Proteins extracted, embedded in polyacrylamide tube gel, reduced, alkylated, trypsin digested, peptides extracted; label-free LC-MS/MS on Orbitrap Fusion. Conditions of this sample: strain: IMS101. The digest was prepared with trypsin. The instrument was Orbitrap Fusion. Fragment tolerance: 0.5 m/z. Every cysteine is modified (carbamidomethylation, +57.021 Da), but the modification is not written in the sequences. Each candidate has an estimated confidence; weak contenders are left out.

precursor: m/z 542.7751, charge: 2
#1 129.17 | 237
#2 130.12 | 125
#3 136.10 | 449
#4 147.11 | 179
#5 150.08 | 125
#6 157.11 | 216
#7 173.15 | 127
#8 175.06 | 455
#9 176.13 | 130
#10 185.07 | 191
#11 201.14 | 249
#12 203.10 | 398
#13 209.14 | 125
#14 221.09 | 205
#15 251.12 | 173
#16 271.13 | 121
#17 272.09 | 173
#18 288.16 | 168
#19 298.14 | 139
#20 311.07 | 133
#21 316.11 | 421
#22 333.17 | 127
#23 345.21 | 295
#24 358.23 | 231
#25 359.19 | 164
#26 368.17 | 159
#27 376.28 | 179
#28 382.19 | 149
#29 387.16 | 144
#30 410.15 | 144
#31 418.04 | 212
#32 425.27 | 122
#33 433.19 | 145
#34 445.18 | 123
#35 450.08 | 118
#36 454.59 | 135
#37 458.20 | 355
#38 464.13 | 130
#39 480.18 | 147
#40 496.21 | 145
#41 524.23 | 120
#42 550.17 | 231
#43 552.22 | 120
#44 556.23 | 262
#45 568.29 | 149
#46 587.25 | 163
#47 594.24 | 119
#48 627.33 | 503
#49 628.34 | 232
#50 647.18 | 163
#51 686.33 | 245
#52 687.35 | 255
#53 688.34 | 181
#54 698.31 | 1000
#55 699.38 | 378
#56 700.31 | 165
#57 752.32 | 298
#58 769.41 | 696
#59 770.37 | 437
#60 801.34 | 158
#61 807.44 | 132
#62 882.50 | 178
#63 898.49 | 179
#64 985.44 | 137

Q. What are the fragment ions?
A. {"y4": 556.23, "y5": 627.33, "y6": 698.31, "y7": 769.41, "y8": 882.50, "b2": 203.10, "b3": 316.11, "b4": 387.16, "b5": 458.20, "y1-H2O": 157.11, "y7-NH3": 752.32, "b2-H2O": 185.07, "b3-H2O": 298.14, "a3": 288.16, "y1 or a2": 175.06, "imm. Y": 136.10, "y5 13C": 628.34, "y6 13C": 699.38, "y7 13C": 770.37}

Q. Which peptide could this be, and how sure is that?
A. SDLAAAYFAR (confidence 99%)

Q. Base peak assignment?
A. Peak m/z 698.31 -> y6: the last 6 residues (AAYFAR), charge 1+.

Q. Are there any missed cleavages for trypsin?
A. Missed cleavages: none.

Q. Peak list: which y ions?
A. y4, y5, y6, y7 and y8.